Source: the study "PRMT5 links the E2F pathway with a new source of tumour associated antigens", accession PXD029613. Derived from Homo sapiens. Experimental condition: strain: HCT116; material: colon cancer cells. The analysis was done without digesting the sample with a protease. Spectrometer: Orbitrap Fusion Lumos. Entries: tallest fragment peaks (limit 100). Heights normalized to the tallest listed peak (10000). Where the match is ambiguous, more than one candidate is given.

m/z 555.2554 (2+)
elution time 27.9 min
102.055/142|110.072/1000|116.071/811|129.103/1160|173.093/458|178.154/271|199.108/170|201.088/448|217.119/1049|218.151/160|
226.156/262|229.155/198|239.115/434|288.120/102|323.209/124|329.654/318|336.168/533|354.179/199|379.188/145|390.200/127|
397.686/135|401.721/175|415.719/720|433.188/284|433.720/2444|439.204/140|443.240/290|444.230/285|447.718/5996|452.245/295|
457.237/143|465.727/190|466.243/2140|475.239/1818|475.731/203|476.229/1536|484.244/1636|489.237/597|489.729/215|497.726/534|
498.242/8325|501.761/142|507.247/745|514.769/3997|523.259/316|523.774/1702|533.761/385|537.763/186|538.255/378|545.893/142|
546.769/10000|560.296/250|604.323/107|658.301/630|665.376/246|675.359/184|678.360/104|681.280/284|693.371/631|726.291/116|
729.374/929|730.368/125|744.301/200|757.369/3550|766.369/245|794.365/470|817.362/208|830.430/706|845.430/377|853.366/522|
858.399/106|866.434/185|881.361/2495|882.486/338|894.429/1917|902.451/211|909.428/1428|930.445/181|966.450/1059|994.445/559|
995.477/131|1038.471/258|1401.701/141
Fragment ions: 102.055 = E immonium | 110.072 = H immonium | 116.071 = y1 | 173.093 = a2 | 201.088 = b2 | 229.155 = y2 | 288.120 = b3 | 497.726 = b9^2+ | 523.259 = prec-64^2+ | 604.323 = y5 | 675.359 = y6 | 726.291 = b7-18 | 744.301 = b7 | 817.362 = b8-64 | 845.430 = y8-64 | 853.366 = a8 | 881.361 = b8 | 909.428 = y8 | 930.445 = b9-64 | 966.450 = a9 | 994.445 = b9 | 1038.471 = y9
Best hit: AESM(+15.99)ATHHLP [0.90]
Chemical formula: C46H72N14O16S; Error: -0.8 ppm; Cleavages seen: 8 of 9; From protein: MAP3K12-binding inhibitory protein 1 (MBIP, Q9NS73); Protein's organism: Homo sapiens